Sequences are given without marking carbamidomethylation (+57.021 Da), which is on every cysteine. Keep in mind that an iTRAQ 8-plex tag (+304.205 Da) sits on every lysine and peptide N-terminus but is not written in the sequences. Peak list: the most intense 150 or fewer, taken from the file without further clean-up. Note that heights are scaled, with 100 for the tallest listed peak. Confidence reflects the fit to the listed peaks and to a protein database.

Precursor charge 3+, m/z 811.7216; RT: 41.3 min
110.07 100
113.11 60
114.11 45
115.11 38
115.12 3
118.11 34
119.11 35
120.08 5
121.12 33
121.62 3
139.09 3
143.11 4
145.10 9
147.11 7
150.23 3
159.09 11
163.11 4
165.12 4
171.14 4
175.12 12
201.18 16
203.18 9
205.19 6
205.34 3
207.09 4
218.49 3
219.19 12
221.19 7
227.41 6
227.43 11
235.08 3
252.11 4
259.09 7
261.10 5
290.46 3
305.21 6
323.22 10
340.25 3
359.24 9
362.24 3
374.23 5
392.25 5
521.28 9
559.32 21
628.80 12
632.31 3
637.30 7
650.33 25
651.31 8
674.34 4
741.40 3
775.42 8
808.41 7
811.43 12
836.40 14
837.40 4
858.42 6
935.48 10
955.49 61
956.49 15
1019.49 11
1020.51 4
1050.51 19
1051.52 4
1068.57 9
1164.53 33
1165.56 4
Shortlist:
* SEEWVDNHLPM[+15.9949]TDAELAR (very high, 99%)
Chemical formula: C97[13C]7H161N28[15N]O36S; Calculated mass: 2432.1585 Da; Precursor error: -6.4 ppm; Share of listed intensity explained: 74%; Bonds covered: 13 of 17
Fragment ions: {"175.12": "y1", "359.24": "y3", "559.32": "y5", "674.34": "y6", "1019.49": "y9", "392.25": "b1", "521.28": "b2", "650.33": "b3", "836.40": "b4", "935.48": "b5", "1050.51": "b6", "1164.53": "b7", "651.31": "b8^2+", "955.49": "y9-64", "1068.57": "y10-64", "632.31": "b3-18", "808.41": "a4", "252.11": "internal NH", "110.07": "Imm-H", "159.09": "Imm-W", "113.11": "tag reporter", "114.11": "tag reporter", "115.11": "tag reporter", "115.12": "tag reporter", "118.11": "tag reporter", "119.11": "tag reporter", "121.12": "tag reporter", "837.40": "b4 M+1", "956.49": "y9-64 M+1"}

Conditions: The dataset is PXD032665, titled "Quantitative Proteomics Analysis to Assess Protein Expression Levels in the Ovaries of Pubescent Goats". This sample is of Capra hircus origin. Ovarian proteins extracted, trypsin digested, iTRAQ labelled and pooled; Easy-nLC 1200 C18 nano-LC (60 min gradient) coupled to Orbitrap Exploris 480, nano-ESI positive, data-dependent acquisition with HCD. The sample: strain: Anhui white goat; material: ovary; itraq mix: prepubertal and pubertal ovaries. Proteins were subjected to digestion with trypsin.